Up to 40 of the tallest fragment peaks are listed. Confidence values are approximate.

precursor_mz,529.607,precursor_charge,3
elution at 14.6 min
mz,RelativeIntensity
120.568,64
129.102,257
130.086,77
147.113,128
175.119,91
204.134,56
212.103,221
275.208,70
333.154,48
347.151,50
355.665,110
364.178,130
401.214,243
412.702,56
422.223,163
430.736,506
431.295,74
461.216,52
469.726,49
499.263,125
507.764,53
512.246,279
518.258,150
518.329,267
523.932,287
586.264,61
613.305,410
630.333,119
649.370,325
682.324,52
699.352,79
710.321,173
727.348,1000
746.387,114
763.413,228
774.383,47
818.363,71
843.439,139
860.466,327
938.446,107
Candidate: IRNDNNPNMSGVKK
ID confidence: 99%
Next best: -
Modified residues: none
Monoisotopic mass: 1585.7995 Da
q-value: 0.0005
Source protein: Chromosome condensation protein dpy-27 (dpy-27, P48996)
Position in protein: 771-784
Taxon: Caenorhabditis elegans
Fragment ions:
129.102	y1-H2O
130.086	y1-NH3
147.113	y1
212.103	internal NP
275.208	y2
355.665	b6-NH3 2+
364.178	b6 2+
412.702	b7 2+
422.223	y8-NH3 2+
430.736	y8 2+
431.295	y4
461.216	b8-NH3 2+
469.726	b8 2+
499.263	b4
518.329	y5
523.932	p-NH3 3+
586.264	internal PNMSGV
613.305	b5
649.370	y6
699.352	a6
710.321	b6-NH3
727.348	b6
746.387	y7-NH3
763.413	y7
843.439	y8-NH3
860.466	y8
938.446	b8

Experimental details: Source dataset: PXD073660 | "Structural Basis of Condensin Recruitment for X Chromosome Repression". Species: Caenorhabditis elegans. Proteins were cut into peptides with trypsin. What were the spectra measured on? Orbitrap Ascend.